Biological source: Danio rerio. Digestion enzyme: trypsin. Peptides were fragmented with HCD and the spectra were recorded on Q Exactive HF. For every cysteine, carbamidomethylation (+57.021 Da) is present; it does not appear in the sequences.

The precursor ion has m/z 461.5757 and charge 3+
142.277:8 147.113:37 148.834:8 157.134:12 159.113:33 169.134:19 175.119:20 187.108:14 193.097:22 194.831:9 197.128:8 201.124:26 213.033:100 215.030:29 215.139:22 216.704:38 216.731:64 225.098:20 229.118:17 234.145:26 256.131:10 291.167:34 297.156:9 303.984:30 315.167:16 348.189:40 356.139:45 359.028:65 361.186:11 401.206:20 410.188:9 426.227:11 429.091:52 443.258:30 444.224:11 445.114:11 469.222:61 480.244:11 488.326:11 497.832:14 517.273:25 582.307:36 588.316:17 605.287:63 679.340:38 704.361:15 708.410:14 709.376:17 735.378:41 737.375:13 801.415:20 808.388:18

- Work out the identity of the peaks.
  y1 +K	147.113
y5	605.287
y6 +V	704.361
y7 +P	801.415
y7^2	401.206
b2 +SH	225.098
b3 +M	356.139
b4 +L	469.222
b5 +I	582.307

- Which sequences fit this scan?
  SHMLIPVSNQEK
ID confidence: almost certain, 99%
Competing matches: none

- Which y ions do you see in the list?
  y1, y5, y6 and y7.

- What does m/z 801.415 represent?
  Ion: y7. m/z: 801.415. Corresponds to the last 7 residues (PVSNQEK), charge 1+.